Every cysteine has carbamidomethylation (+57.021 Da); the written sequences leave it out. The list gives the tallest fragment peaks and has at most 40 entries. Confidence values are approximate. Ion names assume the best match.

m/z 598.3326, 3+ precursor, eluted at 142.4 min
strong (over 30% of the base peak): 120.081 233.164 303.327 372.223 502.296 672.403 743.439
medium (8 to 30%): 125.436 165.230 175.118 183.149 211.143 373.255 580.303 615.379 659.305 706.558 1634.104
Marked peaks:
imm F: 120.081
y1: 175.118
internal-PL-28: 183.149
internal-PL: 211.143
a2: 233.164
y7^2: 372.223
y3: 373.255
y4: 502.296
y5: 615.379
y6: 672.403
y7: 743.439
First choice: IFPLYSESIAGIEVVR (0.90)
Modifications: none | Formula: C84H133N19O24 | Precursor error: -0.6 ppm | Intensity explained: 76% | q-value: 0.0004 | Precursor neutral mass: 1791.976 Da | Order taken from the database: I1-I9

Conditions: organism=Nautilia sp. PV-1. Proteins were cut into peptides with trypsin. Acquisition instrument: Q Exactive HF.